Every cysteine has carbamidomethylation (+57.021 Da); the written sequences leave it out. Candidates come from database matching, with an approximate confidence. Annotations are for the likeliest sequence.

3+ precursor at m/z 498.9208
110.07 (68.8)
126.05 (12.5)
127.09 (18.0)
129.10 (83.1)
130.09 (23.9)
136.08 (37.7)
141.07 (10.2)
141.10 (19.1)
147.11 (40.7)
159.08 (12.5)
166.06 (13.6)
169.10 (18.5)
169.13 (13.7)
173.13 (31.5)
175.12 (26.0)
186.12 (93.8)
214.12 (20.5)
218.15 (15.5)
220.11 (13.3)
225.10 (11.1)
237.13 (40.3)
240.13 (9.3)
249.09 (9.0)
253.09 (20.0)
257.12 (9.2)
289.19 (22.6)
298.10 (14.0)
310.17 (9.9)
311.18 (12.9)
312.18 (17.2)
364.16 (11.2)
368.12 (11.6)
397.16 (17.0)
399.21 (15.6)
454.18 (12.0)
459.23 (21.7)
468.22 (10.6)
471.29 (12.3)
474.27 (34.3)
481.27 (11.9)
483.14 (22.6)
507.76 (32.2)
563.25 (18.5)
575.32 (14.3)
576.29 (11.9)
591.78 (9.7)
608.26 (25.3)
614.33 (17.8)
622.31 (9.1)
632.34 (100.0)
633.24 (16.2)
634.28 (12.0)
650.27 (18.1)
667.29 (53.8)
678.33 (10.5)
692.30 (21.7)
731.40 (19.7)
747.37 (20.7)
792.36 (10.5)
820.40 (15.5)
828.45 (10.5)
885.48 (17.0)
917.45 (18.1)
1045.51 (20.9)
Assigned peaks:
632.34	y7
186.12	a2
129.10	y1-18
110.07	imm. H
667.29	b6
147.11	y1
237.13	int VH
474.27	y5
130.09	y1-17
289.19	y3
1045.51	y11
214.12	b2
731.40	y8
650.27	b6-17
614.33	y7-18
885.48	y10
397.16	int VHC
218.15	y2
575.32	y6
298.10	int HC
159.08	int GT
454.18	int VHCG
828.45	y9
141.07	int GT-18
591.78	y12(2+)
257.12	int GQA
Putative peptide: NVVHCGPVGTGQAAK (prob. 0.99)
Modified residues: only the fixed ones
Formula: C62H103N21O20S
Error: -0.2 ppm
Explained intensity: 56%
Bonds covered: 12 of 14
Source protein: 3-hydroxyisobutyrate dehydrogenase (MEDL_69258, A0A8S3VNM0)
Position in protein: 160-174
Protein's organism: Mytilus edulis

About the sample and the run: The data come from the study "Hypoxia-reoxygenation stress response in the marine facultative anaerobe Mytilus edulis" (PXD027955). The sample is from Mytilus edulis. Conditions of this sample: material: digestive gland mitochondria; extract: phosphoprotein enrichment; treatment: normoxic control. enzyme=trypsin. For these measurements the instrument was Q Exactive.